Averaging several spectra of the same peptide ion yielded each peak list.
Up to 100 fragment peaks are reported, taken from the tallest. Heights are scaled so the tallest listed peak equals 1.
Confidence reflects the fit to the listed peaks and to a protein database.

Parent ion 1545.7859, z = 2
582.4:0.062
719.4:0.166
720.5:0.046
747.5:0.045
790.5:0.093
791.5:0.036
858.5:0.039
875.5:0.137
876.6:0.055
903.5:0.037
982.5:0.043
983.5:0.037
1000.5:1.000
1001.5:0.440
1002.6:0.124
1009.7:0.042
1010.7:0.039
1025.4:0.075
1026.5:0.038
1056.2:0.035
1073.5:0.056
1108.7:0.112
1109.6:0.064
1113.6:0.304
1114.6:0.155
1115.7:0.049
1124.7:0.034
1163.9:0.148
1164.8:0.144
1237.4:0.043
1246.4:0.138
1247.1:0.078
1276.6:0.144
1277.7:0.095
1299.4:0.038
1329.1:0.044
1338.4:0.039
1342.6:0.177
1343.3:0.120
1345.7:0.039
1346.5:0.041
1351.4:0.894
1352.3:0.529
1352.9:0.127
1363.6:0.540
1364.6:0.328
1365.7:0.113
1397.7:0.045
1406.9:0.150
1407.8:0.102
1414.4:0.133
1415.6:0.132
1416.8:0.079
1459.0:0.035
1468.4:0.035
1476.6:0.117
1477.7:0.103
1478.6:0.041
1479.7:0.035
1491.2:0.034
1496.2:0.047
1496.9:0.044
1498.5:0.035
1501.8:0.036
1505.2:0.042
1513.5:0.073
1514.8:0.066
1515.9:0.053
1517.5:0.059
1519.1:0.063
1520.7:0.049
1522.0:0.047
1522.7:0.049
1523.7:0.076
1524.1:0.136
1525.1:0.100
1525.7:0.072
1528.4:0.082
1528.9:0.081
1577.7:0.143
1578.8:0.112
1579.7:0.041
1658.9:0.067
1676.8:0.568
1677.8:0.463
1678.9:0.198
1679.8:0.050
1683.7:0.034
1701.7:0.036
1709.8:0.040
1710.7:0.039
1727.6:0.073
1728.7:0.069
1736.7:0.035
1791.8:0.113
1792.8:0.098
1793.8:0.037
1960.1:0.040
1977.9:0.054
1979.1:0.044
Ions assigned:
m/z 719.4: y5 or a6
m/z 747.5: b6
m/z 790.5: y6
m/z 791.5: y6 iso1
m/z 858.5: b7-NH3
m/z 875.5: b7
m/z 876.6: b7 iso1
m/z 903.5: y7
m/z 982.5: y8-H2O
m/z 1000.5: y8
m/z 1001.5: y8 iso1
m/z 1073.5: b9
m/z 1108.7: y19^2
m/z 1113.6: y9
m/z 1114.6: y9 iso1
m/z 1246.4: y21^2 or b22-H2O^2
m/z 1276.6: y10
m/z 1277.7: y10 iso1
m/z 1345.7: y11-H2O
m/z 1351.4: y23^2
m/z 1363.6: y11
m/z 1364.6: y11 iso1
m/z 1397.7: b12-NH3
m/z 1406.9: y24-H2O^2
m/z 1414.4: b12
m/z 1415.6: b12 iso1
m/z 1476.6: y12
m/z 1477.7: y12 iso1
m/z 1577.7: y13
m/z 1578.8: y13 iso1
m/z 1658.9: y14-H2O
m/z 1676.8: y14
m/z 1677.8: y14 iso1
m/z 1709.8: b15-H2O
m/z 1791.8: y15
m/z 1792.8: y15 iso1
m/z 1977.9: b17
m/z 1979.1: b17 iso1
Hits: {"FLEPIFQPTPEDVTISYLPLAHMFER": "very high, 99%"}
Mods: none
Calculated mass: 3089.5572 Da
Share of listed intensity explained: 62%
Cleavages seen: 14 of 25
Taxon: Rattus norvegicus

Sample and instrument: Taxonomy: Rattus norvegicus. How were the ions fragmented? By CID. Expect fragment mass errors of up to 0.5 m/z.